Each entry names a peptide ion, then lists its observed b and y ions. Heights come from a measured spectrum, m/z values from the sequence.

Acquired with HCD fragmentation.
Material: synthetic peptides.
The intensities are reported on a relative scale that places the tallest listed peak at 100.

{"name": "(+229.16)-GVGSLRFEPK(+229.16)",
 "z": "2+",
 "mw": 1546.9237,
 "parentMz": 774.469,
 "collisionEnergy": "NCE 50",
 "ions": [[287.1917,100,"b1"],[376.2757,34,"y1"],[386.2601,61,"b2"],[400.2530,5,"b6++"],[443.2816,54,"b3"],[473.3285,79,"y2"],[530.3136,95,"b4"],[602.3711,4,"y3"],[643.3976,32,"b5"],[749.4395,5,"y4"],[799.4988,12,"b6"],[1075.6097,3,"b8"]]}

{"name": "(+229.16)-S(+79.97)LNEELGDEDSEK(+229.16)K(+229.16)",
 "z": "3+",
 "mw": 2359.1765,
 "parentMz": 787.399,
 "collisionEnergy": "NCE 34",
 "ions": [[367.2704,22,"y2++"],[376.2757,72,"y1"],[397.1686,18,"b1"],[431.7917,4,"y3++"],[475.3078,100,"y4++"],[532.8212,17,"y5++"],[597.3425,51,"y6++"],[624.2955,7,"b3"],[654.8560,6,"y7++"],[683.3668,19,"y8++"],[733.5336,3,"y2"],[739.9088,16,"y9++"],[753.3381,5,"b4"],[804.4301,14,"y10++"],[868.9514,7,"y11++"],[882.3807,8,"b5"],[925.9728,9,"y12++"],[982.5148,12,"y13++"],[995.4648,4,"b6"],[1193.6777,3,"y6"],[1365.7262,7,"y8"]]}

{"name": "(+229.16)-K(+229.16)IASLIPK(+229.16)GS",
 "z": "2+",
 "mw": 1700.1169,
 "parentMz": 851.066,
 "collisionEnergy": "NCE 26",
 "ions": [[486.3363,3,"b5++"],[542.8784,9,"b6++"],[587.4281,23,"b1"],[617.3820,100,"y4"],[700.5121,10,"b2"],[730.4661,9,"y5"],[770.0337,32,"b8++"],[771.5493,9,"b3"],[798.5444,15,"b9++"],[843.5501,5,"y6"],[858.5813,9,"b4"],[930.5822,8,"y7"],[971.6653,21,"b5"],[1001.6193,13,"y8"],[1084.7494,63,"b6"],[1114.7034,10,"y9"]]}

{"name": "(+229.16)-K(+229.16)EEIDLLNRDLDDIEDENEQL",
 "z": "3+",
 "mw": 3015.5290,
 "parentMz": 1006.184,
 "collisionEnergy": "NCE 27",
 "ions": [[260.1605,50,"y2"],[358.7390,6,"b2++"],[389.2031,12,"y3"],[423.2603,12,"b3++"],[479.8023,6,"b4++"],[503.2460,12,"y4"],[537.3158,81,"b5++"],[593.8578,19,"b6++"],[632.2886,6,"y5"],[650.3998,19,"b7++"],[785.4719,12,"b9++"],[842.9854,37,"b10++"],[899.5273,25,"b11++"],[957.0408,44,"b12++"],[989.4422,6,"y8"],[1014.5543,100,"b13++"],[1071.0963,50,"b14++"],[1073.6243,19,"b5"],[1135.6177,62,"b15++"],[1193.1311,56,"b16++"],[1257.6525,50,"b17++"],[1314.6738,37,"b18++"],[1379.1952,62,"b19++"]]}

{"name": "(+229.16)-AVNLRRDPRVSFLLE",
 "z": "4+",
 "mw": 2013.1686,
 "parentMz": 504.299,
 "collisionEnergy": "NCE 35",
 "ions": [[148.0604,41,"y1"],[261.1445,15,"y2"],[313.8732,2,"b6+++"],[352.2155,27,"b7+++"],[374.2286,4,"y3"],[392.2556,3,"b5++"],[436.6001,3,"b9+++"],[470.3061,7,"b6++"],[498.6336,4,"b11+++"],[527.8196,48,"b7++"],[547.6564,73,"b12+++"],[576.3459,80,"b8++"],[585.3511,100,"b13+++"],[623.0458,24,"b14+++"],[783.5038,3,"b5"],[820.9810,2,"b12++"],[877.5230,3,"b13++"],[960.5513,4,"y8"]]}

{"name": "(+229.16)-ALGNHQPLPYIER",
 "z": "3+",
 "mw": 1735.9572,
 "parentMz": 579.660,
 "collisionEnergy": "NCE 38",
 "ions": [[175.1190,32,"y1"],[301.2073,13,"b1"],[304.1616,5,"y2"],[361.7110,67,"b5++"],[414.2914,11,"b2"],[425.7403,47,"b6++"],[471.3128,16,"b3"],[474.2667,2,"b7++"],[530.8087,2,"b8++"],[580.3090,6,"y4"],[585.3558,100,"b4"],[677.3617,44,"y5"],[722.4147,20,"b5"],[790.4457,5,"y6"],[850.4733,3,"b6"],[887.4985,74,"y7"],[1015.5571,2,"y8"]]}

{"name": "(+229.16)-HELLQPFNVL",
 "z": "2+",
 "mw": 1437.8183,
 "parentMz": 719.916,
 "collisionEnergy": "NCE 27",
 "ions": [[231.1703,6,"y2"],[345.2133,5,"y3"],[367.2291,3,"b1"],[425.7528,33,"b5++"],[474.2792,15,"b6++"],[496.2717,5,"b2"],[547.8134,18,"b7++"],[589.3344,37,"y5"],[604.8349,72,"b8++"],[609.3558,10,"b3"],[654.3691,81,"b9++"],[717.3930,3,"y6"],[722.4398,23,"b4"],[850.4984,100,"b5"],[1094.6196,7,"b7"],[1208.6625,3,"b8"]]}

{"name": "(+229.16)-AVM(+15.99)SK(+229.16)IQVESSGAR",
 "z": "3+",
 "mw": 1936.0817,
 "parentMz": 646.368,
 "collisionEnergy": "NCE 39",
 "ions": [[175.1190,100,"y1"],[246.1561,5,"y2"],[301.2073,95,"b1"],[303.1775,12,"y3"],[390.2096,13,"y4"],[400.2757,45,"b2"],[477.2416,60,"y5"],[496.3042,19,"b5++"],[547.3112,4,"b3"],[552.8462,10,"b6++"],[606.2842,19,"y6"],[616.8755,15,"b7++"],[652.3802,51,"y10++"],[666.4097,5,"b8++"],[695.8962,21,"y11++"],[705.3526,20,"y7"],[730.9310,6,"b9++"],[774.4470,2,"b10++"],[817.9630,1,"b11++"],[818.9481,4,"y13++"],[833.4112,19,"y8"],[846.4738,2,"b12++"],[946.4952,12,"y9"]]}

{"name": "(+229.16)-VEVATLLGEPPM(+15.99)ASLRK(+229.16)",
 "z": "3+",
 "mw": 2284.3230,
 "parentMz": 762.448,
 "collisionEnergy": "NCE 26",
 "ions": [[329.2386,6,"b1"],[376.2757,3,"y1"],[458.2812,5,"b2"],[557.3496,6,"b3"],[572.8391,100,"y8++"],[628.3867,6,"b4"],[637.3604,4,"y9++"],[665.8712,18,"y10++"],[722.4132,14,"y11++"],[729.4344,7,"b5"],[778.9552,7,"y12++"],[829.4791,10,"y13++"],[842.5185,12,"b6"],[864.9976,10,"y14++"],[914.5318,8,"y15++"],[955.6025,15,"b7"],[979.0531,12,"y16++"],[1012.6240,4,"b8"],[1047.6182,3,"y7"],[1141.6666,55,"b9"],[1144.6710,6,"y8"]]}

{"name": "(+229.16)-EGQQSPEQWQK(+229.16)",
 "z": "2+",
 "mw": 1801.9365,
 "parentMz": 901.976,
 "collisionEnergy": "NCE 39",
 "ions": [[359.2128,63,"b1"],[376.2757,100,"y1"],[416.2343,31,"b2"],[504.3343,66,"y2"],[522.7874,2,"y6++"],[544.2928,71,"b3"],[672.3514,76,"b4"],[690.4136,51,"y3"],[759.3834,75,"b5"],[818.4722,24,"y4"],[856.4362,3,"b6"],[947.5148,6,"y5"],[985.4788,26,"b7"],[1044.5675,51,"y6"],[1113.5374,25,"b8"],[1131.5996,20,"y7"],[1259.6582,5,"y8"],[1299.6167,8,"b9"],[1427.6753,5,"b10"],[1444.7382,5,"y10"]]}